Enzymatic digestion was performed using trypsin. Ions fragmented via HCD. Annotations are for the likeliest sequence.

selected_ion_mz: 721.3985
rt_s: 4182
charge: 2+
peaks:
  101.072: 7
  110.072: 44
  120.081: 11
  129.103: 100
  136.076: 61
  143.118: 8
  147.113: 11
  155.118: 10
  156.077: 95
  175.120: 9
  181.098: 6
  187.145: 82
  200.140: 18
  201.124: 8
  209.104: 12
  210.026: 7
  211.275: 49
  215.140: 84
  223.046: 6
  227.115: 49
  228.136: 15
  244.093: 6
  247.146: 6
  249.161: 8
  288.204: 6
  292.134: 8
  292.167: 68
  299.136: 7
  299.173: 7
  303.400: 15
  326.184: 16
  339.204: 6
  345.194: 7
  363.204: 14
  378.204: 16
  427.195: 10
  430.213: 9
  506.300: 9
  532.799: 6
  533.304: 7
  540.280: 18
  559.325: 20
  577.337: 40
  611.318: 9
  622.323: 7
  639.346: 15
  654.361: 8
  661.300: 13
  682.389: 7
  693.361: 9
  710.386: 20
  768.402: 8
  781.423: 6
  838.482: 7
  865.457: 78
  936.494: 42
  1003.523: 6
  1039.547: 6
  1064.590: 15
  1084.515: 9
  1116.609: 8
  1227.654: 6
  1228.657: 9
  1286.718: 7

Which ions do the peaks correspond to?
156.077 is y1, 227.115 is y2, 326.184 is y3, 654.361 is y6, 768.402 is y7, 865.457 is y8, 936.494 is y9, 1064.590 is y10, 532.799 is y10^2, 1227.654 is y11, 215.140 is b2, 378.204 is b3, 506.300 is b4, 577.337 is b5, 1003.523 is b9, 1116.609 is b10, 1286.718 is b12, 209.104 is y2-H2O, 559.325 is b5-H2O, 187.145 is a2, 200.140 is internal KA, 292.167 is internal YK, 299.136 is internal PNS, 363.204 is internal YKA, 427.195 is internal PNSQ, 540.280 is internal PNSQL, 639.346 is internal PNSQLV, 101.072 is Q immonium, 110.072 is H immonium, 136.076 is Y immonium, 533.304 is y10^2 iso1

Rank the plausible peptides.
TLYKAPNSQLVAH
Confidence in the match: 99%

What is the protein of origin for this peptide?
Glycine cleavage system P protein (Gldc, Q9VH09), residues 825 to 837.

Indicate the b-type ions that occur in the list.
b2, b3, b4, b5, b9, b10 and b12.

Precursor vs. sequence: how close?
Calculated m/z 721.3935 implies an error of +6.9 ppm.